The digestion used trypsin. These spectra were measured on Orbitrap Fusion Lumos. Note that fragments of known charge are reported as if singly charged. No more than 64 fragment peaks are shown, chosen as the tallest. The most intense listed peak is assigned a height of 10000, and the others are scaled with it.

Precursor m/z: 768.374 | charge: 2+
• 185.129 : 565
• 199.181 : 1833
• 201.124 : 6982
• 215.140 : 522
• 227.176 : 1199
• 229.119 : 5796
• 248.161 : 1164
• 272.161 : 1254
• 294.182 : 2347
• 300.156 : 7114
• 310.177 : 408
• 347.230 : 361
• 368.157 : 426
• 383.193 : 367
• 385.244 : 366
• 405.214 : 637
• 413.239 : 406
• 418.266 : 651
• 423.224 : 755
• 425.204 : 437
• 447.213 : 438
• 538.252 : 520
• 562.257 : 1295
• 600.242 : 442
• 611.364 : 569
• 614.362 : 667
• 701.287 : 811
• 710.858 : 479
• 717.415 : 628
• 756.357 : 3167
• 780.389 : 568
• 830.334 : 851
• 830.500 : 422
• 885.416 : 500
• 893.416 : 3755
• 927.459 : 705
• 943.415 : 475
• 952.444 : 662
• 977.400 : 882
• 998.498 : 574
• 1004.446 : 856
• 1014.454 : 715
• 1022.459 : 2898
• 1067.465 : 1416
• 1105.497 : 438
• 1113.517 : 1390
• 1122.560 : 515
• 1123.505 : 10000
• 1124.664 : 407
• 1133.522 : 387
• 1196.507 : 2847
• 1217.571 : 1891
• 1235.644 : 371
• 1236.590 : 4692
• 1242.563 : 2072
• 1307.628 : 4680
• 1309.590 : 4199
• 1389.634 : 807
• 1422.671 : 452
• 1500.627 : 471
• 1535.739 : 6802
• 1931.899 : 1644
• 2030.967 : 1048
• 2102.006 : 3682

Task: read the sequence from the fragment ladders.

Neutral precursor mass: 1534.733 Da, from m/z 768.374 at charge 2+.

y series read C-terminus first; origin at water plus a proton (19.018):
y2 294.182: +275.164 = a gap that fits F + K (order open)
y3 423.224: +129.042 = E
y4 538.252: +115.028 = D
y6 756.357: +218.105 = a gap that fits A + F (order open)
y7 893.416: +137.059 = H
y8 1022.459: +129.043 = E
y9 1123.505: +101.046 = T
y10 1236.590: +113.085 = L/I
y11 1307.628: +71.038 = A
Gap between the last y ion and the whole peptide (MH+): 228.11 = a gap that fits D + L/I, or E + V, or M + P (order open)

Reading the b ions from the N-terminus, with a proton (1.007) as the start:
b2 229.119: +228.112 = a gap that fits D + L/I, or E + V, or M + P (order open)
b3 300.156: +71.037 = A
b4 413.239: +113.083 = L/I
b? 780.389: +367.150 = a gap of unknown composition
b? 927.459: +147.070 = F
b? 998.498: +71.039 = A
b? 1113.517: +115.019 = D
b? 1242.563: +129.046 = E
b? 1389.634: +147.071 = F
Going from the last b ion to the whole peptide (MH+ minus water): 128.10 = K

From these steps alone: [228.112]ALTEHFADEFK. I and L are not distinguished.

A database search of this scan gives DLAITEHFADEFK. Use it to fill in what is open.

The gap of 228.112 is DL, calculated 228.111.
The peptide's calculated mass is 1534.730 Da.

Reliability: 0.99
Explained peaks: 1123.51: y9, 300.16: b3, 201.12: a2, 1535.74: prec, 229.12: b2, 1236.59: y10, 1307.63: y11, 893.42: y7, 756.36: y6, 1022.46: y8, 294.18: y2, 1242.56: b11, 1113.52: b10, 562.26: y9++, 272.16: a3, 1004.45: y8-H2O, 1389.63: b12, 423.22: y3, 927.46: b8, 405.21: y3-H2O, 998.50: b9, 780.39: b7, 185.13: internal LA, 215.14: internal IT, 538.25: y4, 710.86: y12++, 447.21: y7++, 1105.50: y9-H2O, 368.16: internal TEH, 413.24: b4, 385.24: a4